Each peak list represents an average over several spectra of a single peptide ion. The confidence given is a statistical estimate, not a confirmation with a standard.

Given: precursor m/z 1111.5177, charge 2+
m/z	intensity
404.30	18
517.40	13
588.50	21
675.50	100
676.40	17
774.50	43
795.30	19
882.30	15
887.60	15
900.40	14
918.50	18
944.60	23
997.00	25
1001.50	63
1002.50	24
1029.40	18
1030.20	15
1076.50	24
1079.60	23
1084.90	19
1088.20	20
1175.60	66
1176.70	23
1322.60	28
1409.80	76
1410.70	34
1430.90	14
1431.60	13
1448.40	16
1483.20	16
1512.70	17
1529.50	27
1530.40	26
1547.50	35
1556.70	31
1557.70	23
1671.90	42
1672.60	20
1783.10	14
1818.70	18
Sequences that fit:
1) DNGTYDFSM[+15.9949]SSGGLVSALSGLK - 0.99
Modified residues: oxidation on M9
Calculated monoisotopic mass: 2221.0209 Da
Share of listed intensity explained: 82%
Source protein: Alpha,alpha-trehalose-phosphate synthase [UDP-forming] (tps1, P40387)
Protein positions: 36-57
Organism: Schizosaccharomyces pombe
Residues whose order the peaks leave open: D1-N2, G3-Y5, S16-A17, S19-K22
Peak labels:
- 404.30: y4
- 517.40: y5
- 588.50: y6 or y13^2
- 675.50: y7
- 676.40: y7+i
- 774.50: y8
- 795.30: b7-H2O
- 882.30: b8-H2O
- 887.60: y9
- 900.40: b8
- 944.60: y10
- 997.00: y20^2
- 1001.50: y11
- 1002.50: y11+i
- 1029.40: b9-H2O
- 1175.60: y13
- 1176.70: y13+i
- 1322.60: y14
- 1409.80: y15
- 1410.70: y15+i
- 1431.60: b14-NH3
- 1448.40: b14
- 1529.50: b15-H2O
- 1530.40: b15-H2O+i
- 1547.50: b15
- 1556.70: y16
- 1557.70: y16+i
- 1671.90: y17
- 1818.70: b18

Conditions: This one is from Schizosaccharomyces pombe. The method of fragmentation was CID. Low-resolution MS/MS; allow 0.5 m/z on fragment masses.